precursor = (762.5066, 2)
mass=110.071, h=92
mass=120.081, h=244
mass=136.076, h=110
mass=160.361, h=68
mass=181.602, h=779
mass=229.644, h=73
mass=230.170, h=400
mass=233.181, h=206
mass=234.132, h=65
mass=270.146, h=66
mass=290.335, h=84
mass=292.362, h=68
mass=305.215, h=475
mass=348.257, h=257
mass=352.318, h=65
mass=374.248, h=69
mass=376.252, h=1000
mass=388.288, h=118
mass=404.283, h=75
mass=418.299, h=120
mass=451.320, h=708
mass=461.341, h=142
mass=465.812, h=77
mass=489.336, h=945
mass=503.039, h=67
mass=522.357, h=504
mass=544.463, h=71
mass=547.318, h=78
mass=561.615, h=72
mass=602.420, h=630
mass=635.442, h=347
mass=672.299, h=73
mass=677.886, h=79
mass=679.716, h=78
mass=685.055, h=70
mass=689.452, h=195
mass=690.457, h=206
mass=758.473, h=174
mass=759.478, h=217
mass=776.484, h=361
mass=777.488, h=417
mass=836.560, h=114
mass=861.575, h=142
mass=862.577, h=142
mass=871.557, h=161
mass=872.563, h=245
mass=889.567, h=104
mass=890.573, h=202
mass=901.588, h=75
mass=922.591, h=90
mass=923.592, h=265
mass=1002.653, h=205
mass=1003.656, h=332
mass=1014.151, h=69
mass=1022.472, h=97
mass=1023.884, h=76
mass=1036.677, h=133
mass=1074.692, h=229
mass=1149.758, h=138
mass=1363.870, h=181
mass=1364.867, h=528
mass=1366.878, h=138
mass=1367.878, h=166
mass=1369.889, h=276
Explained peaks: 451.320 = y(1) +K(tmtpro); 522.357 = y(2) +A; 635.442 = y(3) +L; 922.591 = y(6) +SSI; 376.252 = b(1) +(tmtpro)-A; 489.336 = b(2) +L; 602.420 = b(3) +L; 689.452 = b(4) +S; 776.484 = b(5) +S; 889.567 = b(6) +I; 1002.653 = b(7) +L; 758.473 = b(5)-H2O; 871.557 = b(6)-H2O; 348.257 = a(1); 461.341 = a(2); 861.575 = a(6); 305.215 = intact tag; 862.577 = a(6)+i
Possible peptides:
  (tmtpro)-ALLSSILAK(tmtpro): very high, 99%
Modified residues: a TMTpro tag on the N-terminus and a TMTpro tag on K9 | Molecular formula: C58[13C]14H128N12[15N]4O18 | Monoisotopic mass: 1522.9944 Da | Intensity explained: 47% | Measured neutral mass: 1522.999 Da | Termini: one end was not made by the enzyme | Stretches of unproven order: none

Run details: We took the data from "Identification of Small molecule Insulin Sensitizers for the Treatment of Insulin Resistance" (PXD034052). The analysed material came from Mus musculus. Reduction, alkylation, SP3 cleanup, trypsin/Lys-C digestion, TMTpro-16plex labelling, pooling, basic pH reverse-phase fractionation (24 fractions, 12 analysed), stage-tip desalting, LC-MS/MS on Orbitrap Eclipse. The sample: multiplex: pooled TMTpro-16plex channels of mixed experimental conditions. Peptides were produced with trypsin as the protease. The instrument in this experiment was Orbitrap Eclipse; ions were fragmented by HCD.